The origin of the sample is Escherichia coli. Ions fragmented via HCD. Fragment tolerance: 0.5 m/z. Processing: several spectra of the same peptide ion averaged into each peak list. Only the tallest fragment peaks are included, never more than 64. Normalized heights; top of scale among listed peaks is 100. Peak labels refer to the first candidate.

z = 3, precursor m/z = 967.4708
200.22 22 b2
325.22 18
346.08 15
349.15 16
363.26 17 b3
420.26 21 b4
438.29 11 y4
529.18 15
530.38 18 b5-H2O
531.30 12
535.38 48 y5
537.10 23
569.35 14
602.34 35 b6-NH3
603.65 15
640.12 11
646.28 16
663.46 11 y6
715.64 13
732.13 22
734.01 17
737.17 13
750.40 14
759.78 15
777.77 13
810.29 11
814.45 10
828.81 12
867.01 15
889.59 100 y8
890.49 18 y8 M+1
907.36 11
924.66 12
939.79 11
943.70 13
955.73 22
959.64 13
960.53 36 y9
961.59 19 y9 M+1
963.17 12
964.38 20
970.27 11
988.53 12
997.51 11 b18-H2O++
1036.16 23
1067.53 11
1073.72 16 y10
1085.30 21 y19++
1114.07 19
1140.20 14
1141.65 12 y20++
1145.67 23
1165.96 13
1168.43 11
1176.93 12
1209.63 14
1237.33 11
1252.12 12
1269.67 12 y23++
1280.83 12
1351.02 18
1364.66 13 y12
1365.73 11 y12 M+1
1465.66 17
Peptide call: QAYGQALAM[Oxidation]YHGQTYQIAPEQPL[Label:13C(6)]GDK (prob. 0.99)
Chemical formula: C122[13C]6H192N34O41S
Theoretical neutral mass: 2899.3906 Da
Intensity explained: 41%
Backbone bonds with an ion: 12 of 25
Protein's organism: Escherichia coli
Order not fixed by the main ion series: Q1-A2, Q5-A6, A8-T14, Y15-Q16, P19-E20, L23-K26